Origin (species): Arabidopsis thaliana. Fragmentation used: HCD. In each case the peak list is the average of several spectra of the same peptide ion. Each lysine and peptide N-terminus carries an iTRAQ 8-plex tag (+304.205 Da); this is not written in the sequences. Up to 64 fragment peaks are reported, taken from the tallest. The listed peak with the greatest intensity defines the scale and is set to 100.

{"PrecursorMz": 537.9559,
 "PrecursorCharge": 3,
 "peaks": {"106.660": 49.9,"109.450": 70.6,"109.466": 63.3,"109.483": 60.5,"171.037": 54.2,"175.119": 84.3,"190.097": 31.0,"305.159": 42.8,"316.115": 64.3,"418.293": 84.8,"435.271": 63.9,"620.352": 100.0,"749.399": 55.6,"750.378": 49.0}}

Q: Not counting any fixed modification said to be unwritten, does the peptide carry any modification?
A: None.

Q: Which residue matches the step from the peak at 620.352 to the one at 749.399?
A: The match is glutamate (E): gap 129.047, residue mass 129.043.

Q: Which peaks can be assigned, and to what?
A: 175.119 is y1 +R, 435.271 is y3 +LF, 750.378 is y6 +AED, 418.293 is b1 +L, 620.352 is b3 +SD, 749.399 is b4 +E, 305.159 is y2-NH3, 316.115 is AED internal

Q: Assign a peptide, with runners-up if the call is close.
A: LSDELAEDLFR (very high, 99%)

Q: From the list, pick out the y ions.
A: y1, y3 and y6.

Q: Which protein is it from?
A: Protein TIC110, chloroplastic (TIC110, Q8LPR9), residues 333 to 343.

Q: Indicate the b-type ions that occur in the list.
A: b1, b3 and b4.